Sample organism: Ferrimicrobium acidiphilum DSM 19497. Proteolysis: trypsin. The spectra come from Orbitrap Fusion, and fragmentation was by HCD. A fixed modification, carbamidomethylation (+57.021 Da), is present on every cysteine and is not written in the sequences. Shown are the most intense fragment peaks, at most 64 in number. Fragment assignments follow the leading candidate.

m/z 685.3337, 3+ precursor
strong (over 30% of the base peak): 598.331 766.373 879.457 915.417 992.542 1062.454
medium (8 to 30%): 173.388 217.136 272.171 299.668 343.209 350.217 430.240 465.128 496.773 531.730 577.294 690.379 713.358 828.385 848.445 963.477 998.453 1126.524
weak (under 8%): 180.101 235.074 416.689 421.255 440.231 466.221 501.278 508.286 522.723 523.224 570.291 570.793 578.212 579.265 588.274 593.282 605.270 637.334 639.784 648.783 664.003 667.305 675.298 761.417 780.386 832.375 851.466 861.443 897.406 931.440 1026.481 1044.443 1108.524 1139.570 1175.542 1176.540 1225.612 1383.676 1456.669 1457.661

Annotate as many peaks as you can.
879.46 [b8], 598.33 [y6], 915.42 [y9], 766.37 [b7], 992.54 [b9], 1062.45 [y10], 713.36 [y7], 828.39 [y8], 299.67 [y6²⁺], 430.24 [y4], 272.17 [y2], 531.73 [y10²⁺], 465.13 [int. M[+15.9949]SDD], 998.45 [y10-CH4SO], 343.21 [y3], 350.22 [b3], 496.77 [b9²⁺], 501.28 [y5], 588.27 [y11²⁺], 1139.57 [b10], 440.23 [b8²⁺], 1457.66 [b13 M+1], 1456.67 [b13], 664.00 [precursor-CH4SO³⁺], 931.44 [b18-H2O²⁺], 1044.44 [y10-H2O], 523.22 [y10-H2O²⁺ M+1], 637.33 [b6], 1176.54 [y11 M+1], 897.41 [y9-H2O], 522.72 [y10-H2O²⁺], 1175.54 [y11], 851.47 [a8], 579.27 [y11-H2O²⁺], 421.26 [b4], 861.44 [b8-H2O], 570.79 [b10²⁺ M+1], 508.29 [b5], 235.07 [int. M[+15.9949]S], 570.29 [b10²⁺]

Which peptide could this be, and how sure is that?
IVHASEEILM[+15.9949]SDDPASAPR (prob. 0.99)